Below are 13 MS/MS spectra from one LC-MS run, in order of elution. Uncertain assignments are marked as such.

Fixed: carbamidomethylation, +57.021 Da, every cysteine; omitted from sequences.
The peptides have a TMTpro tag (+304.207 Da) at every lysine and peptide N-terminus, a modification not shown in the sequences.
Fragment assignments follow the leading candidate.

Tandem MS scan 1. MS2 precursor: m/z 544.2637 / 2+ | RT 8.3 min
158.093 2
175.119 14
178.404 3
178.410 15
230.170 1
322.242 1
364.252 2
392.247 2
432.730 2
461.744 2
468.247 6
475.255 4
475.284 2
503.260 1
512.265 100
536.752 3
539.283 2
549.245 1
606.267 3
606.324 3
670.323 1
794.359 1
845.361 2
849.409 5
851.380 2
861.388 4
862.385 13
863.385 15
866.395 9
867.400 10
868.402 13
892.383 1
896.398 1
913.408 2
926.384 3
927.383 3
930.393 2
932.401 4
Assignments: -
Match: none found
Neutral mass: 1086.513 Da

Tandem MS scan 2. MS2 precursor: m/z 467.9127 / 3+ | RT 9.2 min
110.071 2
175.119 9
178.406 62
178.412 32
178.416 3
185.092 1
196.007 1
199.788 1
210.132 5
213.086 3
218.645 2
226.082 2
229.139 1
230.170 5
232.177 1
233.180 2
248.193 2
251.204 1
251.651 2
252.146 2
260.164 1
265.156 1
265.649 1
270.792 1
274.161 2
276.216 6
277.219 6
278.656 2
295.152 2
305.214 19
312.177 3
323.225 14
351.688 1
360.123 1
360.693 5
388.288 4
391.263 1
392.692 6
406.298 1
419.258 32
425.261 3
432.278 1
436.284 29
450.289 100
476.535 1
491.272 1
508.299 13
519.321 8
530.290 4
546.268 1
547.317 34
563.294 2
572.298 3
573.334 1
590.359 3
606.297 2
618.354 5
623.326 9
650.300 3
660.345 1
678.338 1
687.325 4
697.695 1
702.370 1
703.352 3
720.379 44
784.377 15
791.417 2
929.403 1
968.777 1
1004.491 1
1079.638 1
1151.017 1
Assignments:
y1 +R 175.119
y2 +H 312.177
y3 +L 425.261
y4 +M(ox) 572.298
y5 +D 687.325
y6 +P 784.377
y6^2 392.692
b1 +N 419.258
b2 +Q 547.317
b3 +A 618.354
y2-17 295.152
y4-64 508.299
y5-64 623.326
y6-64 720.379
y6-64^2 360.693
y7-64 791.417
b2-17 530.290
a1 391.263
a2 519.321
a3 590.359
internal PDM(ox) 360.123
Imm-H 110.071
tag ion 305.214
Match: NQAPDM(ox)LHR
Conf.: secure, 99%
Chemical formula: C52[13C]7H97N17[15N]2O18S | Bonds covered: 8 of 8 | Neutral mass: 1400.716 Da | Stretches of unproven order: none

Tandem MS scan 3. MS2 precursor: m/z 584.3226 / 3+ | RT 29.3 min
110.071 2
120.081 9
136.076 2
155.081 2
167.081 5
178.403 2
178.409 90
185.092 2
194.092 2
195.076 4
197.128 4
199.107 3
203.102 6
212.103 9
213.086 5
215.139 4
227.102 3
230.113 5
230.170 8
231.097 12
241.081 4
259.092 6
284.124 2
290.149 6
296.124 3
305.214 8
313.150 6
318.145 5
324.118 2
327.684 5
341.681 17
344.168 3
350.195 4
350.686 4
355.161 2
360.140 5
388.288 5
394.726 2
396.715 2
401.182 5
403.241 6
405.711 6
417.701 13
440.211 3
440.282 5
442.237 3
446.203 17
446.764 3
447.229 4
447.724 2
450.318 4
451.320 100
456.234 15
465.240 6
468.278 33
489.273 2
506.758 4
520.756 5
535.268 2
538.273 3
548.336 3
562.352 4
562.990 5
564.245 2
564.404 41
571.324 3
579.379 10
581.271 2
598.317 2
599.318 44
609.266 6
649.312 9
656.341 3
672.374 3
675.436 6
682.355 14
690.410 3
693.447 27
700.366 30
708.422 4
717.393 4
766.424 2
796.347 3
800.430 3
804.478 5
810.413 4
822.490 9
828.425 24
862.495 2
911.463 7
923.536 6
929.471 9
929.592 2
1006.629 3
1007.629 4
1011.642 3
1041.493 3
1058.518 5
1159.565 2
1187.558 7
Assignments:
y1 +K 451.320
y2 +L 564.404
y3 +E 693.447
y4 +E 822.490
y5 +T 923.536
b1 +Y 468.278
b2 +M 599.318
b3 +T 700.366
b4 +Q 828.425
b5 +T 929.471
b6 +E 1058.518
b7 +E 1187.558
y3-18 675.436
y4-18 804.478
b3-18 682.355
b4-18 810.413
b5-18 911.463
b6-17 1041.493
a1 440.282
a2 571.324
a3 672.374
a4 800.430
a7 1159.565
internal TE-28 203.102
internal TQ-18 212.103
internal TE-18 213.086
internal TQ 230.113
internal TE 231.097
internal EE-18 241.081
internal EE 259.092
internal TEE 360.140
Imm-Y 136.076
tag ion 305.214
Match: YMTQTEELK
Conf.: secure, 99%
Chemical formula: C65[13C]14H129N13[15N]4O24S | Bonds covered: 8 of 8 | Neutral mass: 1749.946 Da | Stretches of unproven order: none

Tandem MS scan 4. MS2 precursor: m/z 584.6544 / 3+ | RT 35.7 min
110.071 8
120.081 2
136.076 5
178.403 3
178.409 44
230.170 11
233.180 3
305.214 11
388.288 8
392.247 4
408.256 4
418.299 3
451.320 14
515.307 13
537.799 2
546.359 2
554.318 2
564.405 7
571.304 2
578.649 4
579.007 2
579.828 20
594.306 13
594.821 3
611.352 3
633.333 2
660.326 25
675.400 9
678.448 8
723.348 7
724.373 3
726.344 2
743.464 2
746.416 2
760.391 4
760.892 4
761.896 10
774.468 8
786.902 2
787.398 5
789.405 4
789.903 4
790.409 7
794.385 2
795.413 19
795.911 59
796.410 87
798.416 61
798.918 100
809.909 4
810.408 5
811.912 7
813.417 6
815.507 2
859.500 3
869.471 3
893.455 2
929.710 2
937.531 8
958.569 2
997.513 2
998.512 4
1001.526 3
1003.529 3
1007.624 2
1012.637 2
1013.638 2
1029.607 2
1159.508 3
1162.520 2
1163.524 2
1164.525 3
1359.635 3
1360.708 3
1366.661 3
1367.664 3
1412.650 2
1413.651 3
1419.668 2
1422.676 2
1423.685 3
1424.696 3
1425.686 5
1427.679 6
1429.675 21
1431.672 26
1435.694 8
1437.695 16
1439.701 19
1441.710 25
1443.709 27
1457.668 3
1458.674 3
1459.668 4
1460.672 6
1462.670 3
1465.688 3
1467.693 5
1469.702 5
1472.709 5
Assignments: -
Match: none found
Neutral mass: 1750.941 Da

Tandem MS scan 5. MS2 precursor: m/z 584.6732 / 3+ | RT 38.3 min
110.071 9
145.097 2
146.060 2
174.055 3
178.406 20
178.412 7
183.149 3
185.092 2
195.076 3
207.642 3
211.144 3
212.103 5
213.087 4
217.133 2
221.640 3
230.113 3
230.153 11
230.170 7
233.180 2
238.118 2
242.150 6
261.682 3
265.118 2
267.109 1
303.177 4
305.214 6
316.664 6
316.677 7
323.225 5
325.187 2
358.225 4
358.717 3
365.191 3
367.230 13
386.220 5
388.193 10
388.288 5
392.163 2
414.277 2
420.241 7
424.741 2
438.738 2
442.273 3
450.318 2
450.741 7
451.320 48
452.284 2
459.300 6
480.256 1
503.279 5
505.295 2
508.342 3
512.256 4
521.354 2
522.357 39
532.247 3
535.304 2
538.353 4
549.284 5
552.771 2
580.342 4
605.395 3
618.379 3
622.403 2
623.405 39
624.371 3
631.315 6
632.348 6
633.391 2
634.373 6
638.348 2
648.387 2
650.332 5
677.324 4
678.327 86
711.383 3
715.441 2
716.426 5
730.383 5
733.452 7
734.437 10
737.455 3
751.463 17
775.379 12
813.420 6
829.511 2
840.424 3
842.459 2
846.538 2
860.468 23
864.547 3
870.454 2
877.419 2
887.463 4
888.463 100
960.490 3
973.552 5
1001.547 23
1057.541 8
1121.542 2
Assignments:
y1 +K 451.320
y2 +A 522.357
y2^2 261.682
y3 +T 623.405
y4 +Q 751.463
y5 +I 864.547
b1 +D 420.241
b2 +T(fo) 549.284
b3 +E 678.327
b4 +P 775.379
b5 +L 888.463
b6 +I 1001.547
y3-18 605.395
y4-18 733.452
y4-17 734.437
y4-18^2 367.230
y5-18 846.538
b5-18 870.454
a3 650.332
a5 860.468
a6 973.552
internal PL-28 183.149
internal PL 211.144
internal QT-18 212.103
internal QT 230.113
internal IQ 242.150
internal PLIQ 452.284
internal PLIQTA 624.371
tag ion 305.214
Match: DT(fo)EPLIQTAK
Conf.: probable, 90%
Chemical formula: C65[13C]14H132N14[15N]4O25 | Bonds covered: 9 of 9 | Neutral mass: 1750.998 Da | Stretches of unproven order: none

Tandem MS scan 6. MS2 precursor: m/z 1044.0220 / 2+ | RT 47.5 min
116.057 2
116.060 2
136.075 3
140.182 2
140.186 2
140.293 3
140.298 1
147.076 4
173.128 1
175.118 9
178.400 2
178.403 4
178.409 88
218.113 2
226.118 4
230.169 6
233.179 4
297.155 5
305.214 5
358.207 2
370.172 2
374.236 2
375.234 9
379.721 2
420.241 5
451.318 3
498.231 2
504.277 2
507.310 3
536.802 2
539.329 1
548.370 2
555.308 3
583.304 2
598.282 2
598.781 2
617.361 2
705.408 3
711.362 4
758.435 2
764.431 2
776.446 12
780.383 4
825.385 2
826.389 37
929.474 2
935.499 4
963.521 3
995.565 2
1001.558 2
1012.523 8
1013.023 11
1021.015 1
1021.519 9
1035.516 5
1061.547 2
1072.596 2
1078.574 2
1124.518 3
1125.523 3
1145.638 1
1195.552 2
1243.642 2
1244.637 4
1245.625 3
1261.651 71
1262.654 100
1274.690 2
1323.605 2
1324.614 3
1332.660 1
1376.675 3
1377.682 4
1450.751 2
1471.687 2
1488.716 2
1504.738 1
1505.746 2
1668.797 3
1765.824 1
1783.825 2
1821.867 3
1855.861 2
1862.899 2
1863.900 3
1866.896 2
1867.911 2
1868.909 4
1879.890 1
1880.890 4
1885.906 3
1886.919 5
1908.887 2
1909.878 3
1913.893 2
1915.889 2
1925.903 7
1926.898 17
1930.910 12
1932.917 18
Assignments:
y1 +R 175.118
y3 +SI 375.234
y4 +E 504.277
y5 +L 617.361
y6 +F 764.431
y8 +AQ 963.521
y11 +PSN 1261.651
y12 +D 1376.675
y13 +Q 1504.738
b1 +S(fo) 420.241
b2 +Y 583.304
b3 +Q 711.362
b4 +D 826.389
b7 +PSN 1124.518
b8 +A 1195.552
b9 +Q 1323.605
y3-17 358.207
y11-18 1243.642
a2 555.308
precursor-17^2 1035.516
internal PSNA 370.172
internal PSNAQ 498.231
Imm-Y 136.075
tag ion 305.214
b7 iso1 1125.523
y11 iso1 1262.654
y12 iso1 1377.682
y13 iso1 1505.746
Match: S(fo)YQDPSNAQFLESIR
Conf.: probable, 90%
Chemical formula: C85[13C]7H140N22[15N]2O31 | Bonds covered: 11 of 14 | Neutral mass: 2086.029 Da | Stretches of unproven order: P5-N7, S13-I14

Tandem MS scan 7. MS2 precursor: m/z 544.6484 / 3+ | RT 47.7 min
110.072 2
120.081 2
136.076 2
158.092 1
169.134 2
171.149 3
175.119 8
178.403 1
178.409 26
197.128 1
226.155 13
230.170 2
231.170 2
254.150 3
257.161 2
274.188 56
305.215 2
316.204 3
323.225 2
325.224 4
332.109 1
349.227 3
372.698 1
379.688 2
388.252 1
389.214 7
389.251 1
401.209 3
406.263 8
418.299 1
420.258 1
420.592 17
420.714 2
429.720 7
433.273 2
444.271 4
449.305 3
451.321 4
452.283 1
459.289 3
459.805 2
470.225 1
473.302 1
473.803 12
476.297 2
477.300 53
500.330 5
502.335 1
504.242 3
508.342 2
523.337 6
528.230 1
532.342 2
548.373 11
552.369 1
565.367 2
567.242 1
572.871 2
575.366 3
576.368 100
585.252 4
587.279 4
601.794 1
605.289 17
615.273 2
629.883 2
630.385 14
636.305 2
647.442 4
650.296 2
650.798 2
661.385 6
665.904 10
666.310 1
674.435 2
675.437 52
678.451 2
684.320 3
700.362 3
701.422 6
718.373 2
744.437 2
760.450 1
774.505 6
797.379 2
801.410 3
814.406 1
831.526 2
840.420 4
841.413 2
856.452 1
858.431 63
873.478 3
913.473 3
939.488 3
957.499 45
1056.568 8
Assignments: -
Match: unassigned
Neutral mass: 1630.923 Da

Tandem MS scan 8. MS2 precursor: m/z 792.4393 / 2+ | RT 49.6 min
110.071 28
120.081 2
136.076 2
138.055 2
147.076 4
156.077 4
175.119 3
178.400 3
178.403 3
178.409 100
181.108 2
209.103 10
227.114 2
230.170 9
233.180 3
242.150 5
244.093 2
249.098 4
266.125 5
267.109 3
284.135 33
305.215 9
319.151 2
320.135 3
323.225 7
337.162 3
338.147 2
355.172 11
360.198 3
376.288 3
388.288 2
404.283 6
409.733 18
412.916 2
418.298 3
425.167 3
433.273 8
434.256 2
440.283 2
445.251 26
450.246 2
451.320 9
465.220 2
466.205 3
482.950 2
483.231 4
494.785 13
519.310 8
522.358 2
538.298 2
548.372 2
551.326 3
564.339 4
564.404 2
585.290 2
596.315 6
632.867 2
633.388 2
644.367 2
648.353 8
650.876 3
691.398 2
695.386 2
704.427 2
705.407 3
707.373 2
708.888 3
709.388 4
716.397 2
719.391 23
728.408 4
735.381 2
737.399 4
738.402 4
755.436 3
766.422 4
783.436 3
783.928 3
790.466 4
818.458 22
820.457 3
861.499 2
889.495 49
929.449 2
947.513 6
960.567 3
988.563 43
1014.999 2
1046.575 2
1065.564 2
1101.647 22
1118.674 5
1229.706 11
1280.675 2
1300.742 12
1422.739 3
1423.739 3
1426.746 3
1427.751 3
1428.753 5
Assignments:
y1 +Q 147.076
y2 +H 284.135
y3 +A 355.172
y4 +Q 483.231
y5 +L 596.315
y6 +V 695.386
y7 +A 766.422
y10 +EAV 1065.564
b1 +V 404.283
b2 +D 519.310
b3 +E 648.353
b4 +A 719.391
b5 +V 818.458
b6 +A 889.495
b7 +V 988.563
b8 +L 1101.647
b9 +Q 1229.706
b10 +A 1300.742
y2-18 266.125
y2-17 267.109
y3-18 337.162
y3-17 338.147
y4-18 465.220
y4-17 466.205
a1 376.288
a4 691.398
a5 790.466
a6 861.499
a7 960.567
precursor-18^2 783.436
precursor-17^2 783.928
internal AH-28 181.108
internal AH 209.103
internal LQ 242.150
internal LQAH 450.246
Imm-H 110.071
tag ion 305.215
Match: VDEAVAVLQAHQ
Conf.: secure, 99%
Chemical formula: C63[13C]7H115N17[15N]2O22 | Bonds covered: 11 of 11 | Neutral mass: 1582.864 Da | Stretches of unproven order: none

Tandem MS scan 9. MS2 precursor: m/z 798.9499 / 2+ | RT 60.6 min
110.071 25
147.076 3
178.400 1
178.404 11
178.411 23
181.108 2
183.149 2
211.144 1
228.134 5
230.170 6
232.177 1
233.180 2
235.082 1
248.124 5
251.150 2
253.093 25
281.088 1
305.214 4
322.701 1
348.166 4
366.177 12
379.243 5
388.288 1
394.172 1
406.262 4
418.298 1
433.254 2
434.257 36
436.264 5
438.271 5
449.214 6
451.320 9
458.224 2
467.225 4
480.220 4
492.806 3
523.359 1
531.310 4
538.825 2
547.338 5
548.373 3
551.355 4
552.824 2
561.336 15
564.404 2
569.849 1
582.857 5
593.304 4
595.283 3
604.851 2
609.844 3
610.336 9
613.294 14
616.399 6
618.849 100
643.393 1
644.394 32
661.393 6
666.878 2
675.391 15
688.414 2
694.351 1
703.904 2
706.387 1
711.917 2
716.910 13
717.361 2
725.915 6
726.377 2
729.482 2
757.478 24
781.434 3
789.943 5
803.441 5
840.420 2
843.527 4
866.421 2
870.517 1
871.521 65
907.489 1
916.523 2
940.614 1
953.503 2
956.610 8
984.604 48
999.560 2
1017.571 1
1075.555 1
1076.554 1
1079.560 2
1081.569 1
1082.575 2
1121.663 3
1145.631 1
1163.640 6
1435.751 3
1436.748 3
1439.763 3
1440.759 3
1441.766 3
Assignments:
y1 +Q 147.076
y2 +T 248.124
y5 +HDL 613.294
y6 +I 726.377
y7 +N 840.420
y8 +L 953.503
y10 +PI 1163.640
b1 +E 434.257
b2 +P 531.310
b3 +I 644.394
b4 +L 757.478
b5 +N 871.521
b6 +I 984.604
b7 +H 1121.663
b7^2 561.336
b8^2 +D 618.849
b9^2 +L 675.391
b10^2 +T 725.915
y4-18 458.224
y5-18 595.283
y10-18 1145.631
b7-17^2 552.824
b8-18^2 609.844
b8-17^2 610.336
b9-17^2 666.878
b10-18^2 716.910
a1 406.262
a3 616.399
a4 729.482
a5 843.527
a6 956.610
precursor-18^2 789.943
internal PI-28 183.149
internal PI 211.144
internal LN 228.134
internal IH 251.150
internal HD 253.093
internal IHD 366.177
internal PILN 438.271
internal HDLT 467.225
internal NIHD 480.220
internal PILNI 551.355
internal PILNIH 688.414
Imm-H 110.071
tag ion 305.214
Match: EPILNIHDLTQ
Conf.: secure, 99%
Chemical formula: C65[13C]7H118N16[15N]2O22 | Bonds covered: 10 of 10 | Neutral mass: 1595.885 Da | Stretches of unproven order: none

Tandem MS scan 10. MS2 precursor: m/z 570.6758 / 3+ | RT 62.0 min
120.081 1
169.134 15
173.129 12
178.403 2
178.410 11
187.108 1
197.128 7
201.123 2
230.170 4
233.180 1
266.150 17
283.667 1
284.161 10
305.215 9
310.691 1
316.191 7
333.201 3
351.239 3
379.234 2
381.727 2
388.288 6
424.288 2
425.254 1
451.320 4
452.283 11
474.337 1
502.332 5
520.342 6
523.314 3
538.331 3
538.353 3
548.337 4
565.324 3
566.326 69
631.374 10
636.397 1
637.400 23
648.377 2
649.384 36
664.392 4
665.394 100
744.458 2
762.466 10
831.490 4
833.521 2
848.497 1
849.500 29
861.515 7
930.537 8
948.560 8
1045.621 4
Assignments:
y1 +K 451.320
y2 +S(-h2o) 520.342
y3 +E 649.384
y4 +L 762.466
y5 +S 849.500
y5^2 425.254
y7 +PV 1045.621
y7^2 523.314
b1 +F 452.283
b2 +N 566.326
b3 +V 665.394
b5 +PV 861.515
y2-18 502.332
y3-18 631.374
y3-18^2 316.191
y4-18 744.458
y5-18 831.490
b6-18 930.537
a1 424.288
a2 538.331
a3 637.400
a5 833.521
internal VP-28 169.134
internal SL-28 173.129
internal VS 187.108
internal VP 197.128
internal SL 201.123
internal PVS-18 266.150
internal PVS 284.161
Imm-F 120.081
tag ion 305.215
Match: FNVPVSLES(-h2o)K
Conf.: favoured, 70%
Could also be: FNVPVSLE(-h2o)SK - outside chance, 15%
Neutral mass: 1709.006 Da

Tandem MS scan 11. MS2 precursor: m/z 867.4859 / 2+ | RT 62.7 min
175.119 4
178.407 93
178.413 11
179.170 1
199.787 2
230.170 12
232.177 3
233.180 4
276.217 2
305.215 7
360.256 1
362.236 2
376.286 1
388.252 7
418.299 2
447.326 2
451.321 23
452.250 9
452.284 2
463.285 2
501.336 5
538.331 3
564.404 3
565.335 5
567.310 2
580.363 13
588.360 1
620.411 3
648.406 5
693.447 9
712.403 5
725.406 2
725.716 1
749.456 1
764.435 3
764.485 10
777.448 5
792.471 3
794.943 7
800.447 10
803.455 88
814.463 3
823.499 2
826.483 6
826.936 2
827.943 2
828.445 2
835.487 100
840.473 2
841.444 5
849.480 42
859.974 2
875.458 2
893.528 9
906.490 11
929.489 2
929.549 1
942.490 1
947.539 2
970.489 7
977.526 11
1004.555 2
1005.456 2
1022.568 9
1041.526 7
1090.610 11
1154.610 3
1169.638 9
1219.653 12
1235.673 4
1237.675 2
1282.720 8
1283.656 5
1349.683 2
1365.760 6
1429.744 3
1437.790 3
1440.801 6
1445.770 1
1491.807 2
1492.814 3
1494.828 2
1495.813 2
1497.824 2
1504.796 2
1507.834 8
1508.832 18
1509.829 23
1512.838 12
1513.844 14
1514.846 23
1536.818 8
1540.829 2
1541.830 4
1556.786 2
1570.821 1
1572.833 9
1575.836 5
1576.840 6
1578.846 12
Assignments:
y1 +K 451.321
y2 +E 580.363
y3 +L 693.447
y4 +A 764.485
y5 +E 893.528
y6 +E 1022.568
y7 +F 1169.638
y8 +L 1282.720
b1 +M(ox) 452.250
b2 +L 565.335
b3 +F 712.403
b4 +E 841.444
b5 +E 970.489
b6 +A 1041.526
b7 +L 1154.610
b8 +E 1283.656
y6-18 1004.555
b2-64 501.336
b3-64 648.406
b4-64 777.448
b5-64 906.490
b6-64 977.526
b7-64 1090.610
b8-64 1219.653
a5 942.490
precursor-64^2 835.487
tag ion 305.215
Match: M(ox)LFEEALEK
Conf.: secure, 99%
Chemical formula: C66[13C]14H130N12[15N]4O23S | Bonds covered: 8 of 8 | Neutral mass: 1732.957 Da | Stretches of unproven order: none

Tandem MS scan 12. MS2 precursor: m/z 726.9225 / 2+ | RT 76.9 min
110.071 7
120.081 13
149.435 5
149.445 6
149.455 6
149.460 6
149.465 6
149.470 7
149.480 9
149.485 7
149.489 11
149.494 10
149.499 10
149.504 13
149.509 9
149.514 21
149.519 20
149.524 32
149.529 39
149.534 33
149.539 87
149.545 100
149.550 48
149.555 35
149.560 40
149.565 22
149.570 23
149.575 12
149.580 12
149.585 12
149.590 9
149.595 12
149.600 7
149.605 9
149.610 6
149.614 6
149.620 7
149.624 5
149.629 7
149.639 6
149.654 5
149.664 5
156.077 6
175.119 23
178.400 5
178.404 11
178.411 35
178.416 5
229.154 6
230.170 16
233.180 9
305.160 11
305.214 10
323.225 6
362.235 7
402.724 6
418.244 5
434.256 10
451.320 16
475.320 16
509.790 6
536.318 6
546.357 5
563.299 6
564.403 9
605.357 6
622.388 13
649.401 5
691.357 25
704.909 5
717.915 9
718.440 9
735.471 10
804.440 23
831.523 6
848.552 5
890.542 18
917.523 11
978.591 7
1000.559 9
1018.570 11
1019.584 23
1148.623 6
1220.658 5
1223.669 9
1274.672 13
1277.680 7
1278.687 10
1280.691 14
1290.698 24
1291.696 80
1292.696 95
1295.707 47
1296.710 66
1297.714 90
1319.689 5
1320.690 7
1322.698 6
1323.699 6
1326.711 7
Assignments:
y1 +R 175.119
y4 +TLF 536.318
y5 +L 649.401
y7 +QI 890.542
y8 +Q(deam) 1019.584
b1 +E 434.256
b2 +Q(deam) 563.299
b3 +Q 691.357
b4 +I 804.440
b5 +L 917.523
b6 +T 1018.570
y2-17 305.160
y3-17 418.244
b6-18 1000.559
precursor-18^2 717.915
Imm-F 120.081
tag ion 305.214
Match: EQ(deam)QILTLFR
Conf.: probable, 90%
Chemical formula: C60[13C]7H110N14[15N]2O19 | Bonds covered: 7 of 8 | Neutral mass: 1451.830 Da | Stretches of unproven order: L7-F8

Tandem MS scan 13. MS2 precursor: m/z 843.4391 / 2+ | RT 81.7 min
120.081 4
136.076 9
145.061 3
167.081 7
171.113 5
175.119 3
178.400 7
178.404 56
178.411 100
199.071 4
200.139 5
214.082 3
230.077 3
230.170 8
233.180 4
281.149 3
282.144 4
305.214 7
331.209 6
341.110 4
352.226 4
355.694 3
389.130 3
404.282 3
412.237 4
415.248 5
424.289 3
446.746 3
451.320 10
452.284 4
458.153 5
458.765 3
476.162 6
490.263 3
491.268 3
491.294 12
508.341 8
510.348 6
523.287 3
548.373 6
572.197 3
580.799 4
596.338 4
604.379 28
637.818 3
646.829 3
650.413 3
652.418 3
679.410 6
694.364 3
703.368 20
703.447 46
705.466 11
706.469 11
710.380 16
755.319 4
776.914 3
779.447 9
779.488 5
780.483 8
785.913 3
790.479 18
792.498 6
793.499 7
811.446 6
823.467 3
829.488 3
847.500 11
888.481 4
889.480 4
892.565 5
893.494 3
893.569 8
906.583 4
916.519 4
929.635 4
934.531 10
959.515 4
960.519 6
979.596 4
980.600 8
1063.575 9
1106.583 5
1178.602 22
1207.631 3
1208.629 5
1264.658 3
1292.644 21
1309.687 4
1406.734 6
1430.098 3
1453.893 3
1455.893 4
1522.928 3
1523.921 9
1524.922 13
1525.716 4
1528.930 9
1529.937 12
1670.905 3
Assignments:
y2 +VY 281.149
b1 +W 491.294
b2 +I 604.379
b3 +V 703.447
b4 +S 790.479
b5 +G 847.500
b6 +S 934.531
b7 +E 1063.575
b8 +D 1178.602
b9 +N 1292.644
y4-18 490.263
b5-18 829.488
b6-18 916.519
a9 1264.658
internal GSED 389.130
Imm-Y 136.076
tag ion 305.214
Match: WIVSGSEDNLVY
Conf.: secure, 99%
Chemical formula: C71[13C]7H117N15[15N]2O24 | Bonds covered: 10 of 11 | Neutral mass: 1684.864 Da | Stretches of unproven order: V11-Y12

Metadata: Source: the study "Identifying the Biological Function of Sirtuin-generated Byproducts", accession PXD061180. Species: Homo sapiens. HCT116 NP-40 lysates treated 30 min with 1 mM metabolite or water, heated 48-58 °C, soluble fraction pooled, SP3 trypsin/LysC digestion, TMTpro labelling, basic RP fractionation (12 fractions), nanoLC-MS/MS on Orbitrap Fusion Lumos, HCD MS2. Conditions of this sample: strain: HCT116; material: cell lysate; extract: soluble fraction after 48-58 °C heat gradient; multiplexed treatments: water control, O-acetyl-ADP-ribose, ADP-ribose, nicotinamide, NAD, AMP (1 mM each). Protease used: trypsin. Mass spectrometer Orbitrap Fusion Lumos, fragmentation HCD.